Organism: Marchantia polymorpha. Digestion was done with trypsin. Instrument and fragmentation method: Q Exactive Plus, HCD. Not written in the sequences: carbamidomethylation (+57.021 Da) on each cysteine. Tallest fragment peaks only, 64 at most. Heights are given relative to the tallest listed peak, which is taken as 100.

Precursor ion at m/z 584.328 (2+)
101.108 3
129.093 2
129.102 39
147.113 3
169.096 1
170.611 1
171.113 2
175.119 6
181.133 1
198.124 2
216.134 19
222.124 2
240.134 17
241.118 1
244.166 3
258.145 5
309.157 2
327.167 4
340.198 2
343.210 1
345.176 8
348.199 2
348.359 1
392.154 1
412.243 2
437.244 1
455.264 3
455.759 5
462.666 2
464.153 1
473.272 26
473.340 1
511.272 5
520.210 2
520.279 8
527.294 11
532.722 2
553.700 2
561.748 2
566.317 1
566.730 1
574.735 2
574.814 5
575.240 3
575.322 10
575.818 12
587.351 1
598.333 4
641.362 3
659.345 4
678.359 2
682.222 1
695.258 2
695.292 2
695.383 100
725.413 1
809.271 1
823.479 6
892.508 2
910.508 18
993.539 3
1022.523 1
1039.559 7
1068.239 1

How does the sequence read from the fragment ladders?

Precursor neutral mass is 1166.641 Da (m/z 584.328, charge state 2+).

y series (read from the C-terminus; start 19.018, water plus a proton):
y1 175.119: +156.101 = R
y3 343.210: +168.091 = a gap consistent with A + P
y5 527.294: +184.084 = a gap consistent with P + S
y6 598.333: +71.039 = A
y7 695.383: +97.050 = P
y8 823.479: +128.096 = K
y9 910.508: +87.029 = S
y10 1039.559: +129.051 = E
Remaining mass between the last y ion and MH+: 128.09 = K

b series | from N-terminus | start H+ (1.007):
b2 258.145: +257.138 = a gap consistent with E + K, or R + T
b3 345.176: +87.031 = S
b4 473.272: +128.096 = K
b6 641.362: +168.090 = a gap consistent with A + P
b? 993.539: +352.177 = residues not identified by this step
From the end of the b ladder to the whole peptide (MH+, less water): 156.10 = R

Combined: KESKPA(184.084 Da)(168.091 Da)R. These steps give only the mass of each gap.

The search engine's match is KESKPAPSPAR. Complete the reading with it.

PS accounts for the 184.084 gap (calc. 184.085).
PA accounts for the 168.091 gap (calc. 168.090).
The whole peptide comes to 1166.641 Da, against 1166.641 measured.

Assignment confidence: 99%
Assigned peaks: 101.108 -> a1, 169.096 -> int PA, 175.119 -> y1, 198.124 -> int SK-H2O, 216.134 -> int SK, 240.134 -> b2-H2O, 241.118 -> b2-NH3, 258.145 -> b2, 327.167 -> b3-H2O, 343.210 -> y3, 345.176 -> b3, 348.199 -> y7 2+, 412.243 -> y8 2+, 455.264 -> b4-H2O, 455.759 -> y9 2+, 473.272 -> b4, 511.272 -> y10-H2O 2+, 520.279 -> y10 2+, 527.294 -> y5, 575.322 -> precursor-H2O 2+, 575.818 -> precursor-NH3 2+, 598.333 -> y6, 641.362 -> b6, 678.359 -> y7-NH3, 695.383 -> y7, 823.479 -> y8, 892.508 -> y9-H2O, 910.508 -> y9, 993.539 -> b10, 1022.523 -> y10-NH3, 1039.559 -> y10